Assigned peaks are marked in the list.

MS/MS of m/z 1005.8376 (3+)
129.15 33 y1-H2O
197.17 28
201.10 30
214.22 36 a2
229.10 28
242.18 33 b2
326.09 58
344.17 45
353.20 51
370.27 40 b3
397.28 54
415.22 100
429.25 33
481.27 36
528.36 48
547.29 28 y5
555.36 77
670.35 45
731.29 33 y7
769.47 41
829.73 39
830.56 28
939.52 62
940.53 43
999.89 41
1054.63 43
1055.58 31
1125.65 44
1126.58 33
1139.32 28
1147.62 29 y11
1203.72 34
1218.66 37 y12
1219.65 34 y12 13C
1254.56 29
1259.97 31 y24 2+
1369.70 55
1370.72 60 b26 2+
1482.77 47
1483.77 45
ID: QLQQLEDDLDAAESKLAETSVALAEAEK
Probability: 0.90
PTMs: none
Molecular formula: C127H211N33O51
Mass error: -0.7 ppm
From protein: Tropomyosin (A0A913Y901)
Position in protein: 49-76
Residues the ladder does not order: Q1-L2, L5-L16, E18-V21, A22-L23, A24-A26, E27-K28

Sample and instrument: The sample was sourced from Exaiptasia diaphana. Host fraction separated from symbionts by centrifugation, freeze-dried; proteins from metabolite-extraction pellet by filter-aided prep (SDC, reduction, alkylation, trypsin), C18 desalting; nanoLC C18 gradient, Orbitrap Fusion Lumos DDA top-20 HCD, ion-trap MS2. Conditions of this sample: material: host tissue fraction (symbionts removed). Proteins were cut into peptides with trypsin. Spectra were acquired by HCD fragmentation; the instrument was Orbitrap Fusion Lumos. Fragment masses are of low resolution, good to about 0.5 m/z.